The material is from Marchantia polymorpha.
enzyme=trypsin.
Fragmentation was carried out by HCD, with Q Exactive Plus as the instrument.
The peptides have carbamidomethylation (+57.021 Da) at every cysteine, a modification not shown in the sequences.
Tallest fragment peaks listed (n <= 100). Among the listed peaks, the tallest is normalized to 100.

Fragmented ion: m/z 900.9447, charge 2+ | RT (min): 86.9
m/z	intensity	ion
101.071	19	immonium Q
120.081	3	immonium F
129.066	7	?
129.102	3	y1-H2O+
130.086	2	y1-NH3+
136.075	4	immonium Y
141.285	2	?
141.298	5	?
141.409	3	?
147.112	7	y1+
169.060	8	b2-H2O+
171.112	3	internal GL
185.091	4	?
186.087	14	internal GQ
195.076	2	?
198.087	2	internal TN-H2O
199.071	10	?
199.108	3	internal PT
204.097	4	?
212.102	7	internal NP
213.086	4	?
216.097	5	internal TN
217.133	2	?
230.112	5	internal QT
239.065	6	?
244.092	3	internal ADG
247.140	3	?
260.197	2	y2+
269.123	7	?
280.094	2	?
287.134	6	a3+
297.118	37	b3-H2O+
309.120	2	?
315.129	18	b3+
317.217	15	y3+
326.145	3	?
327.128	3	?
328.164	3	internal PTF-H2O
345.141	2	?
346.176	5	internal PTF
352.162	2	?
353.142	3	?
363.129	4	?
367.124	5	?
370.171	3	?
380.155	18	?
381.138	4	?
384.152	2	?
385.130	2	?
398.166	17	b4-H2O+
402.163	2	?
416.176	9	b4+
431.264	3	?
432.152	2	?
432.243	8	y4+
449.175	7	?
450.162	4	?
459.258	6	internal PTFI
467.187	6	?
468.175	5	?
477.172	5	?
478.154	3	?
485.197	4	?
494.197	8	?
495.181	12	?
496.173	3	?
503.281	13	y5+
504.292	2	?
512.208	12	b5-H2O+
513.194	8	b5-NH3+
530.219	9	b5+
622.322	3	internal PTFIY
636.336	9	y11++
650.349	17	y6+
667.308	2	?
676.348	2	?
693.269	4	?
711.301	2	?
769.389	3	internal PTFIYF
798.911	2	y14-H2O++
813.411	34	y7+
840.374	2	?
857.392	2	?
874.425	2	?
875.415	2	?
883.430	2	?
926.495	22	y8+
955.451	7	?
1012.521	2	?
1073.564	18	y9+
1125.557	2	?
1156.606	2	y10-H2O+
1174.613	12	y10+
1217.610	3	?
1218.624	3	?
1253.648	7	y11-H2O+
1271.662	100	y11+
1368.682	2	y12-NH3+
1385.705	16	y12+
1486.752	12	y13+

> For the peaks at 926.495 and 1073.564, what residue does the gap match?
Spacing 147.069 -> phenylalanine (F), residue mass 147.068.

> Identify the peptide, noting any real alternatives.
EGQTNPTFIYFADGLK
Assignment confidence: firm, 99%

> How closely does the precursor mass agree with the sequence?
Calculated m/z: 900.9438; error: +1.0 ppm.

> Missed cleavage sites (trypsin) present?
Zero missed sites.

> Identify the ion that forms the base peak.
The peak at m/z 1271.662 is the ion y11+, which here means the last 11 residues (PTFIYFADGLK), charge 1+.

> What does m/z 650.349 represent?
The peak at m/z 650.349 belongs to y6+, i.e. the last 6 residues (FADGLK), charge 1+.